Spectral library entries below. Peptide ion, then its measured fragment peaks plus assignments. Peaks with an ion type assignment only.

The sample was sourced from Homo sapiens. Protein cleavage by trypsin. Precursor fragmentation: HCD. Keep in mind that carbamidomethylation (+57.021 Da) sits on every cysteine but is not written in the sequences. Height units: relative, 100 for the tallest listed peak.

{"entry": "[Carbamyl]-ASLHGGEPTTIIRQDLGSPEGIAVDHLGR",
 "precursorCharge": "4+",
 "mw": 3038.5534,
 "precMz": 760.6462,
 "peak_list": [[175.119, 12, "y1"], [202.082, 12, "b2"], [227.102, 20, "internal EP"], [232.140, 9, "y2"], [241.645, 11, "y4^2"], [284.124, 29, "internal GEP"], [345.224, 13, "y3"], [384.211, 34, "y7^2"], [452.224, 25, "b4"], [482.283, 51, "y4"], [509.246, 10, "b5"], [582.311, 24, "y11^2"], [597.311, 60, "y5"], [695.309, 21, "b7"], [696.378, 54, "y6"], [767.416, 100, "y7"], [880.499, 12, "y8"], [895.462, 25, "b17^2"], [909.133, 10, "y26^3"], [929.974, 22, "b18-H2O^2"], [930.473, 32, "b18-NH3^2"], [937.523, 47, "y9"], [938.978, 56, "b18^2"], [1052.029, 13, "b20^2"], [1066.566, 19, "y10"], [1080.535, 23, "b21^2"], [1163.624, 12, "y11"]]}
Estimated confidence: 0.99

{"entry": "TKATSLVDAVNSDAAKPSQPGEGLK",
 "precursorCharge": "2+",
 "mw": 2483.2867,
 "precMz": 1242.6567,
 "peak_list": [[317.218, 13, "y3"], [600.333, 63, "y6"], [602.345, 16, "b6"], [701.407, 30, "b7"], [816.450, 40, "b8"], [887.486, 14, "b9"], [912.478, 100, "y9"], [986.545, 24, "b10"], [1040.572, 16, "y10"], [1084.534, 7, "b22^2"], [1092.557, 6, "y22^2"], [1111.617, 6, "y11"], [1128.075, 13, "y23^2"], [1169.596, 7, "b24^2"], [1182.639, 27, "y12"], [1233.643, 64, "precursor-H2O^2"], [1302.652, 20, "b13"], [1384.708, 6, "y14"], [1444.729, 14, "b15"], [1498.755, 27, "y15"], [1572.822, 37, "b16"], [1668.842, 22, "y17"], [1783.853, 20, "y18"], [1884.953, 17, "b19"]]}
Estimated confidence: 0.90